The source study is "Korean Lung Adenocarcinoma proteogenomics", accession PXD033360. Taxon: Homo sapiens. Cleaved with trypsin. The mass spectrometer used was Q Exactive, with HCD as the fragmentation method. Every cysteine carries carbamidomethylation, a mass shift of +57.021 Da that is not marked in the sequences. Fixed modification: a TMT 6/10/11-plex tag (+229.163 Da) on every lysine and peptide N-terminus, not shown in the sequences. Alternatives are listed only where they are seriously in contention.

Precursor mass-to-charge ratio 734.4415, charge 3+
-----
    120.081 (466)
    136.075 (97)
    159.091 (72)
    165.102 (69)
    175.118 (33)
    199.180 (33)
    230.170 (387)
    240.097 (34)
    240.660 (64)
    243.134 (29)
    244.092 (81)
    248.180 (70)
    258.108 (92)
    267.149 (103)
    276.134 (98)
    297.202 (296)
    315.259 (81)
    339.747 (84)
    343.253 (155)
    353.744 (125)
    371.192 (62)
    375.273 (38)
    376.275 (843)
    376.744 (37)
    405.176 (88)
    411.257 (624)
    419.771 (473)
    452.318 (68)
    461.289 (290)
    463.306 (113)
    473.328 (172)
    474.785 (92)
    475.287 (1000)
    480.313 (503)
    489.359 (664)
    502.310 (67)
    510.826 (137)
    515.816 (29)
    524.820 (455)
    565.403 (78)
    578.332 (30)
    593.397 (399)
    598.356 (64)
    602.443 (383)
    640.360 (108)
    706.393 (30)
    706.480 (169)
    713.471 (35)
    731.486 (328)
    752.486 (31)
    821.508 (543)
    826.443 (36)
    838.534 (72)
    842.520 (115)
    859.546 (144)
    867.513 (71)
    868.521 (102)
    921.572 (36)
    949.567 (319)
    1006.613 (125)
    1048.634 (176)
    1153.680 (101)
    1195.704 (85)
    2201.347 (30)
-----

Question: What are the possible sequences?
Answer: LHLLDQVFFQELLK (prob. 0.99)

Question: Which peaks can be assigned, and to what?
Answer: 120.081 immonium F | 230.170 tag ion | 240.097 internal QE-H2O | 240.660 b2++ | 243.134 internal EL | 244.092 internal DQ | 258.108 internal QE | 276.134 internal FQ | 297.202 b3++ | 315.259 a1+ | 343.253 b1+ | 353.744 b4++ | 371.192 internal QEL | 376.275 y1+ | 405.176 internal FQE | 411.257 b5++ | 452.318 a2+ | 475.287 b6++ | 480.313 b2+ | 489.359 y2+ | 515.816 b7-H2O++ | 524.820 b7++ | 565.403 a3+ | 593.397 b3+ | 598.356 b8++ | 602.443 y3+ | 706.480 b4+ | 713.471 y4-H2O+ | 731.486 y4+ | 821.508 b5+ | 842.520 y5-NH3+ | 859.546 y5+ | 921.572 a6+ | 949.567 b6+ | 1006.613 y6+ | 1048.634 b7+ | 1153.680 y7+ | 1195.704 b8+

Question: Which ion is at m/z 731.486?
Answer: m/z 731.486 is due to y4+, that is, the last 4 residues (ELLK), charge 1+.

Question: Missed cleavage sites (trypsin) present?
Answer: Missed sites: 0.

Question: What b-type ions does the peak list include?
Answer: b1, b2, b3, b4, b5, b6, b7 and b8.